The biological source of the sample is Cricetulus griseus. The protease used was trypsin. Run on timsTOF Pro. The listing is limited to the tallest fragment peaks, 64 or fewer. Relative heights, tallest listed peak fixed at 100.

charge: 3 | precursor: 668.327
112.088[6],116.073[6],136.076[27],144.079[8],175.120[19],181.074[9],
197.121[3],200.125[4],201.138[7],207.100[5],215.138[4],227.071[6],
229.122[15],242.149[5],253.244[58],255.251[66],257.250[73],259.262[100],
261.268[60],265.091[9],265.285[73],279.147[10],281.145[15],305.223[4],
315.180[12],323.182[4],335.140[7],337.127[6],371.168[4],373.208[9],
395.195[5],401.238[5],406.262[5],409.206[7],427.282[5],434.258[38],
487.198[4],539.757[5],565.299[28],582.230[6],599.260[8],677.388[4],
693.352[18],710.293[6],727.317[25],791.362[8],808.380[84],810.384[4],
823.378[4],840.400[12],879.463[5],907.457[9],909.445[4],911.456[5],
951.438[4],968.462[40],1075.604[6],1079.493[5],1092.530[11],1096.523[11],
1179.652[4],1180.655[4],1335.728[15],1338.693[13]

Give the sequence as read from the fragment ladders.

Charge 3+ and m/z 668.327 put the neutral mass of the precursor at 2001.959 Da.

y series read C-terminus first; origin at water plus a proton (19.018):
y1 175.120: +156.102 = R
y? 599.260: +424.140 = a gap, left open
y? 727.317: +128.057 = Q
y? 840.400: +113.083 = L/I
y? 911.456: +71.056 = A
y? 968.462: +57.006 = G
y? 1096.523: +128.061 = Q
From: last y ion; to: whole peptide (MH+); difference: 906.44 = a gap, left open

b series, read from the N-terminus, starting from a proton (1.007):
b1 434.258: +433.251 = E with the terminal +304.21
b2 565.299: +131.041 = M
b3 693.352: +128.053 = Q
b4 808.380: +115.028 = D
b5 907.457: +99.077 = V
b7 1092.530: +185.073 = maybe A + N, or G + Q; order not shown

So far the sequence reads [+304.2071]-EMQDVQGALQ{424.140}R, with masses in place of the unread parts. Leu and Ile weigh the same, so both are written L.

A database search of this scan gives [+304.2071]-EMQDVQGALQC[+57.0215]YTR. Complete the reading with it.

The gap of 424.140 is C[+57.0215]YT, calculated 424.142.
Peptide mass: 2001.957 Da (calculated).

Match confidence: 0.99
What each peak is: 175.120 y_1 | 599.260 y_4 | 727.317 y_5 | 840.400 y_6 | 911.456 y_7 | 968.462 y_8 | 1096.523 y_9 | 434.258 b_1 | 565.299 b_2 | 693.352 b_3 | 808.380 b_4 | 907.457 b_5 | 1092.530 b_7 | 582.230 y_4-NH3 | 710.293 y_5-NH3 | 823.378 y_6-NH3 | 951.438 y_8-NH3 | 1079.493 y_9-NH3 | 539.757 y_9-H2O 2+ | 791.362 b_4-NH3 | 406.262 a_1 | 242.149 int. GAL | 112.088 R-NH3 immonium | 136.076 Y immonium